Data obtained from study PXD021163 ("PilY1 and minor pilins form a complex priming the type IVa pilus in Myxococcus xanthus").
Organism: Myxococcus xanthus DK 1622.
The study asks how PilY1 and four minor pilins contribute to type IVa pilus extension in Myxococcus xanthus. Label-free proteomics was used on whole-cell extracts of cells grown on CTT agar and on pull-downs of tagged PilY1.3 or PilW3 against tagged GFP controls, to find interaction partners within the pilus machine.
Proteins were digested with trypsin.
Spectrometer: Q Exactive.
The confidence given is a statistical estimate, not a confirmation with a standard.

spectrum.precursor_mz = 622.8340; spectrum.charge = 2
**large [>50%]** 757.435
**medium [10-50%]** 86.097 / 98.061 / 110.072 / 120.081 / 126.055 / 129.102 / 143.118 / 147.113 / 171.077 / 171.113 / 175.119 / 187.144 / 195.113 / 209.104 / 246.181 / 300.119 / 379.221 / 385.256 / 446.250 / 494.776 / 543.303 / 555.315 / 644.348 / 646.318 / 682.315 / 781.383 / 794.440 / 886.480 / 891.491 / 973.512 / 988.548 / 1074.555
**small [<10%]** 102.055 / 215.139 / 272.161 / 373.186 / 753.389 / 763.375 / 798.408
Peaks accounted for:
mz,ion
175.119,y1 +R
385.256,y3 +PL
757.435,y6 +PFQ
379.221,y6 2+
886.480,y7 +E
973.512,y8 +S
1074.555,y9 +T
171.113,b2 +VA
272.161,b3 +T
143.118,a2
373.186,int PFQ
86.097,Imm-L/I
102.055,Imm-E
120.081,Imm-F
Best hit: VATSEPFQPLR
How sure: 99%
Lower-ranked matches: -
Modifications: none; Theoretical neutral mass: 1243.6561 Da; Precursor error: -2.1 ppm; Intensity explained: 44%; Bond coverage: 6 of 10; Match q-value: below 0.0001; Precursor neutral mass: 1243.653 Da; Residues whose order the peaks leave open: V1-A2, P6-Q8, P9-L10